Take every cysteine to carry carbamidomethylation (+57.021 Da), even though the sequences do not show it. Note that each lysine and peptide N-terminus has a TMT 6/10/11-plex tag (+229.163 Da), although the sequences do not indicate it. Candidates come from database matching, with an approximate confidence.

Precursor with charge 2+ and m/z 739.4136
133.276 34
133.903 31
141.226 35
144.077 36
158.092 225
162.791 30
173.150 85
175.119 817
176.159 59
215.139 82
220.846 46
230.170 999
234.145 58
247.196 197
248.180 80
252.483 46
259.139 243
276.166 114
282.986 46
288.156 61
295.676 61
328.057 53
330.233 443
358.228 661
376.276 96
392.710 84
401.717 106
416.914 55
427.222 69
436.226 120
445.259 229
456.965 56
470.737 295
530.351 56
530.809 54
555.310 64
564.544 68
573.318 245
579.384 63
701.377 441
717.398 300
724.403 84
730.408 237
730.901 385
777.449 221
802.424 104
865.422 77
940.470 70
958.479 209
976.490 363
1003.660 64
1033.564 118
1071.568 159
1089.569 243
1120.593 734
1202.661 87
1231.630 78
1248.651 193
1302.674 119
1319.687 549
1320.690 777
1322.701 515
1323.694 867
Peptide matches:
- QSQQTSSLLTR [very strong]
Modifications: only the fixed ones; Precursor error: +1.9 ppm; Explained intensity: 57%; Cleavages seen: 9 of 10; Source protein: Zinc finger FYVE domain-containing protein 26 (ZFYVE26, Q68DK2); Location: 1242-1252; Neutral mass: 1476.813 Da
Peak identities: 158.09 y1-NH3 | 175.12 y1 | 215.14 internal-LT | 230.17 cleaved tag | 259.14 y2-NH3 | 276.17 y2 | 288.16 internal-SSL | 330.23 a1 | 358.23 b1 | 445.26 b2 | 555.31 b3-H2O | 573.32 b3 | 701.38 b4 | 730.41 precursor-H2O++ | 730.90 precursor-NH3++ | 777.45 y7 | 802.42 b5 | 958.48 b7-H2O | 976.49 b7 | 1033.56 y9 | 1071.57 b8-H2O | 1089.57 b8 | 1120.59 y10 | 1202.66 b9

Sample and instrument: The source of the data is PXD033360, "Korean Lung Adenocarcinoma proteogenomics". Taxon: Homo sapiens. Conditions of this sample: material: lung tissue; clinical group: never-smoker lung adenocarcinoma without EGFR or ALK alteration; extract: tryptic peptides, high-pH reversed-phase fraction, global proteome; fraction: 9. The proteins had been digested by trypsin. The instrument in this experiment was Q Exactive; ions were fragmented by HCD.